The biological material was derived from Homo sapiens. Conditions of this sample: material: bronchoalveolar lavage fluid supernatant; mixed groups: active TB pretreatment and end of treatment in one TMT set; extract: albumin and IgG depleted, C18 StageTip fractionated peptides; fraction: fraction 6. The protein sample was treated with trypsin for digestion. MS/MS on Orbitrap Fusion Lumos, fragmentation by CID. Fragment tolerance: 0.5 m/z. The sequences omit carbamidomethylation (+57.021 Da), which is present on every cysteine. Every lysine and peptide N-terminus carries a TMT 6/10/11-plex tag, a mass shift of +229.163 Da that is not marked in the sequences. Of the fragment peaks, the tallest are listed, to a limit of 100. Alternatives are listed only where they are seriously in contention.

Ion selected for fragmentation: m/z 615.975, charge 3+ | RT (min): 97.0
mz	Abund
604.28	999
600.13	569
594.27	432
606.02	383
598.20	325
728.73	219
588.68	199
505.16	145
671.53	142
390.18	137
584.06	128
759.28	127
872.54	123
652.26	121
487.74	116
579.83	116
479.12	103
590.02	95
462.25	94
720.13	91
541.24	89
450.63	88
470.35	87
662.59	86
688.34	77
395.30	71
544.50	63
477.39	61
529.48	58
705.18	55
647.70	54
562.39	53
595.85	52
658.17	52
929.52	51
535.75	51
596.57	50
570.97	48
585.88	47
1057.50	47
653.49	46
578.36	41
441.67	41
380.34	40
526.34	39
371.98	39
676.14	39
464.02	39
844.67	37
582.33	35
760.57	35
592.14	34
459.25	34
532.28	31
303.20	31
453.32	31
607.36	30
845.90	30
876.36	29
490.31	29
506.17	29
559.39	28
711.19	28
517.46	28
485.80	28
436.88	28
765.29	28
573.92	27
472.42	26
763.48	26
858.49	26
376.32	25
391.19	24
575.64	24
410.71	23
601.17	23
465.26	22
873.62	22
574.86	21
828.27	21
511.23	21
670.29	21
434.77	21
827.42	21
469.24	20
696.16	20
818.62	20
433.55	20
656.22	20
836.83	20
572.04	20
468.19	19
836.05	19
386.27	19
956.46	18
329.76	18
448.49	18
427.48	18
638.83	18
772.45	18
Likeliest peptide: ELSEALGQIFDSQR + an aluminium ion in place of three protons (+23.958 Da) (site open)
P(correct): 0.90
Protein match: Galectin-3-binding protein (LGALS3BP, Q08380)
Residues: 138-151
Neutral mass: 1844.903 Da
Interpreted peaks:
y2	303.20
y3	390.18
y3 isotope	391.19
b2	472.42
y8²⁺	487.74
b3-H2O	541.24
b3	559.39
y10²⁺	579.83
y5	676.14
b4	688.34
b11²⁺	728.73
b5	759.28
b6	872.54
b6 isotope	873.62
b7	929.52
b8	1057.50